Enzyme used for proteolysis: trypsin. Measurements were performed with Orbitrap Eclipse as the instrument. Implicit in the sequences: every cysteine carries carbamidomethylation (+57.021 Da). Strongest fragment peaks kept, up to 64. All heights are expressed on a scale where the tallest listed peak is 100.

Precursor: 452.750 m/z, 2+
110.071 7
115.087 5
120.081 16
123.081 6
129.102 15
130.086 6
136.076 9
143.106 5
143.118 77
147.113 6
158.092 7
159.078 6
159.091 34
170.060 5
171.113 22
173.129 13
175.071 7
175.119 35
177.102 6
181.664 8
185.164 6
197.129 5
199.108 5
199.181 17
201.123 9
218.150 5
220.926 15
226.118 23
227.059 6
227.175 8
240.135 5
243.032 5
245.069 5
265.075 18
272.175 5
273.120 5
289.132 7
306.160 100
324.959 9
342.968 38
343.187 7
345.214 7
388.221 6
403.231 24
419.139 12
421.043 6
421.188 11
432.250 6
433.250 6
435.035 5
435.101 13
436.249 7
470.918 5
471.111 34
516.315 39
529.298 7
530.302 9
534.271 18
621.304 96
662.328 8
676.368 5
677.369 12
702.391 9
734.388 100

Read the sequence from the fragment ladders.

Precursor m/z = 452.750, charge = 2+, neutral mass = 903.485 Da.

y ladder, read from the C-terminal end, beginning with water plus a proton (19.018):
y1 175.119: +156.101 = R
y2 306.160: +131.041 = M
y3 421.188: +115.028 = D
y4 534.271: +113.083 = L/I
y5 621.304: +87.033 = S
y6 734.388: +113.084 = L/I
MH+ - last y ion: 170.10 = a gap (could be A + V, or G + L/I, in either order)

Together the steps give <gap 170.10>LSLDMR, with each open stretch written as its mass. L stands for leucine or isoleucine, which have the same mass.

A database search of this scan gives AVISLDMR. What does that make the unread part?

170.10 Da is AV, whose residues add up to 170.106.
Whole peptide: calculated 903.485 Da, measured 903.485.

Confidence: very strong
Peak annotations: y1 = 175.119; y2 = 306.160; y3 = 421.188; y4 = 534.271; y5 = 621.304; y6 = 734.388; b2 = 171.113; y1-17 = 158.092; y2-17 = 289.132; a2 = 143.118; internal IS-28 = 173.129; internal IS = 201.123